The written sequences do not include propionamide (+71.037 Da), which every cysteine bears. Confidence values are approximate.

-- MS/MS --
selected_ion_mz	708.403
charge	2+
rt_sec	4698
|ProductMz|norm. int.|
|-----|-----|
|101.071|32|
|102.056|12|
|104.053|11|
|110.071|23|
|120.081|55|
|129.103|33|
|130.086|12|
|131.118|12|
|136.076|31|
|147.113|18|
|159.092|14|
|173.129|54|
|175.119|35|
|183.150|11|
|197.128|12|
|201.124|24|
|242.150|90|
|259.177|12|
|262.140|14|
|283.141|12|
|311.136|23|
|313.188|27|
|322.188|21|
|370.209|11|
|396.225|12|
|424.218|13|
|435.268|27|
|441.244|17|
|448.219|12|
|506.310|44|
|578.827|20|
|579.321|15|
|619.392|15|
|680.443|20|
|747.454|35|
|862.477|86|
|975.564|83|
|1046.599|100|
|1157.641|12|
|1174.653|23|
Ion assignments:
mz,ion
101.071,a2
120.081,F immonium
175.119,y1
242.150,b3
313.188,ALQ internal
322.188,y2
370.209,b4
424.218,b5-17
435.268,y3
441.244,b5
506.310,y4
578.827,y10-18^2
579.321,y10-17^2
619.392,y5
747.454,y6
862.477,y7
975.564,y8
1046.599,y9
1157.641,y10-17
1174.653,y10
Hits:
  GALQAIDQIALFR - secure
Chemical formula: C64H106N18O18; Calculated mass: 1414.7932 Da; Matched intensity: 67%; Bonds covered: 10 of 12; Protein match: 2-hydroxyacyl-CoA lyase 2 (ILVBL, A6QQT9); Protein positions: 158-170; Precursor neutral mass: 1414.791 Da; Residues the ladder does not order: G1-L3

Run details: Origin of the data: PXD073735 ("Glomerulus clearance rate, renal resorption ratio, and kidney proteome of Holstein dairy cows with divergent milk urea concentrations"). The biological source of the sample is Bos taurus. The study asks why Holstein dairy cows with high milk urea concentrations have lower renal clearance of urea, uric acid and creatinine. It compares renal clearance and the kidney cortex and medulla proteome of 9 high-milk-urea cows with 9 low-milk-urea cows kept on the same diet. Recorded for this sample: strain: German Holstein; material: kidney cortex and medulla; medium: total mixed ration, 15% crude protein. Cleaved with trypsin. The measurements were made on Q Exactive HF.